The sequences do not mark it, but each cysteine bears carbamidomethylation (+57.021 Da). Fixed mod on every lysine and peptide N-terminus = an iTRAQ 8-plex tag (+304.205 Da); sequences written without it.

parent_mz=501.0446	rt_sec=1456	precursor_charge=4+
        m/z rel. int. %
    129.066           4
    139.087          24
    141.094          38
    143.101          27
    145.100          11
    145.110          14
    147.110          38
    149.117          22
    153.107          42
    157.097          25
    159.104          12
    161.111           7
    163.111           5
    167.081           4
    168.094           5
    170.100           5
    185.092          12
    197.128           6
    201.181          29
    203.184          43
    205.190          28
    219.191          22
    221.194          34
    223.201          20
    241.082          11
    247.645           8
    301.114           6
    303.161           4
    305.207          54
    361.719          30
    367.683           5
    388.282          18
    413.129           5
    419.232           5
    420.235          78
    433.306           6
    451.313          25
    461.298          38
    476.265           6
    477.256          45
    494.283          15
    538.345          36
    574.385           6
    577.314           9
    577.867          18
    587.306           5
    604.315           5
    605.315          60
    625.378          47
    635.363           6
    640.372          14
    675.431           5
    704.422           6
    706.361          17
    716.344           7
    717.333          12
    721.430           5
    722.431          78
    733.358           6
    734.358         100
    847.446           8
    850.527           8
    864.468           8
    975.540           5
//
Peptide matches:
- N[Deamidated]GQEIKPSSK, probability 99%
Formula: C66[13C]21H149N22[15N]3O27 | Monoisotopic mass: 2000.1670 Da | Share of listed intensity explained: 49% | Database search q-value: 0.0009 | Precursor neutral mass: 2000.149 Da | Residues the ladder does not order: none
Fragment ions:
451.313 → y1 +K
538.345 → y2 +S
625.378 → y3 +S
722.431 → y4 +P
361.719 → y4^2
577.867 → y5^2 +K
420.235 → b1 +N[Deamidated]
477.256 → b2 +G
605.315 → b3 +Q
734.358 → b4 +E
847.446 → b5 +I
640.372 → b6^2 +K
433.306 → y1-H2O
704.422 → y4-H2O
587.306 → b3-H2O
716.344 → b4-H2O
717.333 → b4-NH3
706.361 → a4
157.097 → internal PS-CO
167.081 → internal PS-H2O
185.092 → internal PS
675.431 → internal EIK

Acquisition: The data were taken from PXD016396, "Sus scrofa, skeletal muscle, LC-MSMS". The specimen is from Sus scrofa domesticus. Proteolytic enzyme: trypsin. Mass spectrometer Orbitrap Fusion, fragmentation HCD.